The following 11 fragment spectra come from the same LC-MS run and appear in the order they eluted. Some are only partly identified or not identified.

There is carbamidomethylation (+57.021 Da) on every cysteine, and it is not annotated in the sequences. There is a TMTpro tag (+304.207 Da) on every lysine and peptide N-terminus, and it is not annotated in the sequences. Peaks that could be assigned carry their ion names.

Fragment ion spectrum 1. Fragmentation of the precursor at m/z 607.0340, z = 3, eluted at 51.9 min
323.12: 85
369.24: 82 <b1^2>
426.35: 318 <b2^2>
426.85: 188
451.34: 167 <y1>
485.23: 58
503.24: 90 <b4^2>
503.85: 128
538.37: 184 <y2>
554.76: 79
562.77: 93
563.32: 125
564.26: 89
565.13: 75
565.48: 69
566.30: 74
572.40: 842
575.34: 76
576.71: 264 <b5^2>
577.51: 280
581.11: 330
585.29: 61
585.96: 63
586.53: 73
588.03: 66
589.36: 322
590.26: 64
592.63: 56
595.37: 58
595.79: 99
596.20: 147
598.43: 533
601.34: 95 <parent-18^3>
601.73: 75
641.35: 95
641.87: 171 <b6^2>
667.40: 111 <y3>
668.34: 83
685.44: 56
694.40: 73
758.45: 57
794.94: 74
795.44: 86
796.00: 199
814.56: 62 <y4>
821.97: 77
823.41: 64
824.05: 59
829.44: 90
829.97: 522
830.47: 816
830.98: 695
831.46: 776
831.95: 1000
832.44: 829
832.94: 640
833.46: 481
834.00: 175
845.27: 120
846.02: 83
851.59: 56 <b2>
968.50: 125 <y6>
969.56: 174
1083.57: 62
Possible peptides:
1) KNPGFESK (medium, 80%)

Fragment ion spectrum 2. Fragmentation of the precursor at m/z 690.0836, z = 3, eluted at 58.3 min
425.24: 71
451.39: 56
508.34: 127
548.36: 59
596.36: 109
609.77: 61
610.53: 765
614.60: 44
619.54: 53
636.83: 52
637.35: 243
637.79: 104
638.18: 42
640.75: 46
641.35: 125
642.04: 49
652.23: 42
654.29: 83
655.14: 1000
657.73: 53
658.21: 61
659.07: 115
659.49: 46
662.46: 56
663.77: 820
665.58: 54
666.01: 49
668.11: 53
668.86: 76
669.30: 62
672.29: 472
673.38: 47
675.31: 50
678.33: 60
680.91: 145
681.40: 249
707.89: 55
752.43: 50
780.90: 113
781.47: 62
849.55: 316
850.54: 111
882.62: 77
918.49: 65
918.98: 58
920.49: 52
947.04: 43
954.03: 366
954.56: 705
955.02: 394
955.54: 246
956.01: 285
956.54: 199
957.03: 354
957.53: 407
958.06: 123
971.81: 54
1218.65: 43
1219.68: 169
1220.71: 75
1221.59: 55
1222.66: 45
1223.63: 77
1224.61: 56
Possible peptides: unidentified

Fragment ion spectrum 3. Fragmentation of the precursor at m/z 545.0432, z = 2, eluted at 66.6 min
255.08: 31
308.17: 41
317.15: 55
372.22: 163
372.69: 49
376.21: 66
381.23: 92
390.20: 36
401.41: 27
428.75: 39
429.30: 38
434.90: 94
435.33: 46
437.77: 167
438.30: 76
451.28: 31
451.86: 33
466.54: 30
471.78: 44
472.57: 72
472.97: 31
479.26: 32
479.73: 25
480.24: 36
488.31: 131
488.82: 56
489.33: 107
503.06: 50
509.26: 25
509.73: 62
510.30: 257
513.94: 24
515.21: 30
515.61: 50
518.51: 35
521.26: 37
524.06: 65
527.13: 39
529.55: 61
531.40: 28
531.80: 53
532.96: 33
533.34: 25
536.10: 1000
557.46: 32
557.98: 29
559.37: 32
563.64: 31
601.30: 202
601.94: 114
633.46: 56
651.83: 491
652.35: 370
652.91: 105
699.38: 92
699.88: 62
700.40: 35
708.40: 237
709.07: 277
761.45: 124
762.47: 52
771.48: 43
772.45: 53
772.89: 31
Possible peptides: unidentified

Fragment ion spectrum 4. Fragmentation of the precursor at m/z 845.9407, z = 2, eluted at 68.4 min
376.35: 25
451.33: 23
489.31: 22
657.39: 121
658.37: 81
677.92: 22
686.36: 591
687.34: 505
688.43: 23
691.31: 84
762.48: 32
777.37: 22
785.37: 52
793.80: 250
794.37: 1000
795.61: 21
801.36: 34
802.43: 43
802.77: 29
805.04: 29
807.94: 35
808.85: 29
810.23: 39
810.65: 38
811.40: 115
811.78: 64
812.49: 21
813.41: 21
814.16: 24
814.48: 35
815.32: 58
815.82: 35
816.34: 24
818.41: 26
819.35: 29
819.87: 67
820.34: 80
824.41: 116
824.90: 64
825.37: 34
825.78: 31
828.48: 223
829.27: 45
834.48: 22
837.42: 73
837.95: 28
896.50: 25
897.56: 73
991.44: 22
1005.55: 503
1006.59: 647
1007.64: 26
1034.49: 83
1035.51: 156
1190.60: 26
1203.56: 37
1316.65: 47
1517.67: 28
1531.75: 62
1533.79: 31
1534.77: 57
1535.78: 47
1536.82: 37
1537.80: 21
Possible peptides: unassigned

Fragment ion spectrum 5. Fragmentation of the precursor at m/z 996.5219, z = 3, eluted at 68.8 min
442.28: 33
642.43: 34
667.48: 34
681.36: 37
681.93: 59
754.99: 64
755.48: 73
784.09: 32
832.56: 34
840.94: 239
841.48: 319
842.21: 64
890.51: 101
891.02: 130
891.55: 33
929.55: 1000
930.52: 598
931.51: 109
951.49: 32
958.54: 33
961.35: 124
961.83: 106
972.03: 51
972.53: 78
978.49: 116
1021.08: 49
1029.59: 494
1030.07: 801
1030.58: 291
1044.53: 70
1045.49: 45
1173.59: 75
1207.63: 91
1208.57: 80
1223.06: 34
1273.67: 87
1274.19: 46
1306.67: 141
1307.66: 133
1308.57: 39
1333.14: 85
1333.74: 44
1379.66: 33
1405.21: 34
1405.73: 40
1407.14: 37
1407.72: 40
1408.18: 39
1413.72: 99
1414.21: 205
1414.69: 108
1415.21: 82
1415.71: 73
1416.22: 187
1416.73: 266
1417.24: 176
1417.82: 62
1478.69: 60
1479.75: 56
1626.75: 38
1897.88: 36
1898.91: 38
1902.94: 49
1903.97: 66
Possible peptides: no peptide assigned

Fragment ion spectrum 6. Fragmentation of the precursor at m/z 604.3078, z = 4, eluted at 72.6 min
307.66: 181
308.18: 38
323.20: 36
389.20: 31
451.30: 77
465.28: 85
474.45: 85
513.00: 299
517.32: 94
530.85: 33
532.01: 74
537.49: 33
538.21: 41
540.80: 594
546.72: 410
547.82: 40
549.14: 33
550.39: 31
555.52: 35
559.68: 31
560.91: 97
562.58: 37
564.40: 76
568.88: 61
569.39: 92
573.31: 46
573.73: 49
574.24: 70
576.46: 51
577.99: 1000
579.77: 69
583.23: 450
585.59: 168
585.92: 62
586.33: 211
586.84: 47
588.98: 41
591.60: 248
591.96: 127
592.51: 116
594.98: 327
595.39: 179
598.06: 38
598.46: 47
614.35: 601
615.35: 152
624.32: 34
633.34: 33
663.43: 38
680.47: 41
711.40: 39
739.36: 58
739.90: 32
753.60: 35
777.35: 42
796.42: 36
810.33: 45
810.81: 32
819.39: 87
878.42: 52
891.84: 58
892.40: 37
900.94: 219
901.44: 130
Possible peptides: unidentified

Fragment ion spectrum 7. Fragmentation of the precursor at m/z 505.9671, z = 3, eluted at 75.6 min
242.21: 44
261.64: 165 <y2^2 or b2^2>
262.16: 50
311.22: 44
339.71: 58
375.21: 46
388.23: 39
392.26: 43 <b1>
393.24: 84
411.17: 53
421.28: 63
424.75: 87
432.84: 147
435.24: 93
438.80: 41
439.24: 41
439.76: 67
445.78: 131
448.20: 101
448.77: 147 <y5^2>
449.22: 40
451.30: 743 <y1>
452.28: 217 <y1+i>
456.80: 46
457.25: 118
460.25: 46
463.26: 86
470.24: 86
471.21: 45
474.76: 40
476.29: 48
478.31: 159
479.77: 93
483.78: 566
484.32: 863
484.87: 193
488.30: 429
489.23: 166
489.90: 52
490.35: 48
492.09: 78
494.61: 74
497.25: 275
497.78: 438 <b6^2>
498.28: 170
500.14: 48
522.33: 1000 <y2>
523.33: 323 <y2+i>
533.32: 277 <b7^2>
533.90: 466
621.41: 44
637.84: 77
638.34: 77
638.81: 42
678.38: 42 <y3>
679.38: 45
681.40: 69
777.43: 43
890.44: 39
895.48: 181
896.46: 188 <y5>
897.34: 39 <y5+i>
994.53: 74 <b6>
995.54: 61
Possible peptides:
1) SEVM(ox)ARAK (medium, 75%)

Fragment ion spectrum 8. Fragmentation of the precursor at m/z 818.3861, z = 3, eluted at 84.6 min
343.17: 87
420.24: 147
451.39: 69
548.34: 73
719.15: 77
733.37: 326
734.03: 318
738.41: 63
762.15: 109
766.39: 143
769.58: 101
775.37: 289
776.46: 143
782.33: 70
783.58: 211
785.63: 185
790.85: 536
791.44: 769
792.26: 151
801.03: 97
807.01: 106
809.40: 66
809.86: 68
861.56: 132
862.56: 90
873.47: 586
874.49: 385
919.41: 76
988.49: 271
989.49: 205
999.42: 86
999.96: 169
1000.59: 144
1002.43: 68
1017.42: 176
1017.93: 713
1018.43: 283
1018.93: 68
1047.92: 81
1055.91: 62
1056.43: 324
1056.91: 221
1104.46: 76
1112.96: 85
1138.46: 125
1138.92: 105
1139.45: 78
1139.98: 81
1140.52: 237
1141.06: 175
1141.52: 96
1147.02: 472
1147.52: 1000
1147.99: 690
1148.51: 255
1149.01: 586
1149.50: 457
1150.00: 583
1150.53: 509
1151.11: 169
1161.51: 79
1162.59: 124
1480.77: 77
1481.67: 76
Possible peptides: unknown

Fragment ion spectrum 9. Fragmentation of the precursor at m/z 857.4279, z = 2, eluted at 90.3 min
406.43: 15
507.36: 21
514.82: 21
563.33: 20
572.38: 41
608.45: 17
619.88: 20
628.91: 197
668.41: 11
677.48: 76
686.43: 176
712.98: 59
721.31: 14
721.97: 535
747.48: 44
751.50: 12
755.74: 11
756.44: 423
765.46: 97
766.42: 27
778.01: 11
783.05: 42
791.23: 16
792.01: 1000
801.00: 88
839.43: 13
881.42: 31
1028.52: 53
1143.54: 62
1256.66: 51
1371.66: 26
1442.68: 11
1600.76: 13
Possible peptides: unknown

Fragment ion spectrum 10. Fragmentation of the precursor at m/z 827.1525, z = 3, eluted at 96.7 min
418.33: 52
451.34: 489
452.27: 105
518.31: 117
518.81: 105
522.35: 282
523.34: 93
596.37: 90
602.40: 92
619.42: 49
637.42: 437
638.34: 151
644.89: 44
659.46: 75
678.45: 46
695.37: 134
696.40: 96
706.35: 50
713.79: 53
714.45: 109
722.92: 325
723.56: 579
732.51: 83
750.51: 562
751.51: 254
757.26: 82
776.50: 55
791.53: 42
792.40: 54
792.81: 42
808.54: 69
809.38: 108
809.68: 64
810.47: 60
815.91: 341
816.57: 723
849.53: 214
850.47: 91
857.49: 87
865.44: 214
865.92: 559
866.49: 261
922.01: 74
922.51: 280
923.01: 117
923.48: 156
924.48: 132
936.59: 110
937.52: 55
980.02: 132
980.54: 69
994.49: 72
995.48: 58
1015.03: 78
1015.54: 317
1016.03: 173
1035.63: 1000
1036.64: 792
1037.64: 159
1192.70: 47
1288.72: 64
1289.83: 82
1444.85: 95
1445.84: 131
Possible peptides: not identified

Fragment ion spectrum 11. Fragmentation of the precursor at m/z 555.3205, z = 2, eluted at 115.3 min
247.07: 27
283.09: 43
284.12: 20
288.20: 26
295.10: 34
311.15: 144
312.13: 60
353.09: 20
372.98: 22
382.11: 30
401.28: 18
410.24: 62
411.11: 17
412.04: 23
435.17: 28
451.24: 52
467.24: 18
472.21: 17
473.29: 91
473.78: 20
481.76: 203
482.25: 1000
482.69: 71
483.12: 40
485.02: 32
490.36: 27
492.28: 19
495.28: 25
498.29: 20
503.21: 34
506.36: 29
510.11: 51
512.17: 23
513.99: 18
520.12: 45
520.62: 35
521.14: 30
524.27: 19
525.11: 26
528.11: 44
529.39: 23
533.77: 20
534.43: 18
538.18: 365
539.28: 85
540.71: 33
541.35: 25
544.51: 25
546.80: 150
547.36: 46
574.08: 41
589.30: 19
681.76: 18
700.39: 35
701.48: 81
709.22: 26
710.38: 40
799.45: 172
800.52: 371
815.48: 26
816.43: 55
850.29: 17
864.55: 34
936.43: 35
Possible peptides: no reliable match

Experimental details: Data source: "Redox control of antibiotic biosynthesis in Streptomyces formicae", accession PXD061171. Taxonomy: Streptomyces formicae. Protein cleavage by trypsin. Data were collected with CID fragmentation on Orbitrap Eclipse. MS2 resolution: low (0.5 m/z tolerance).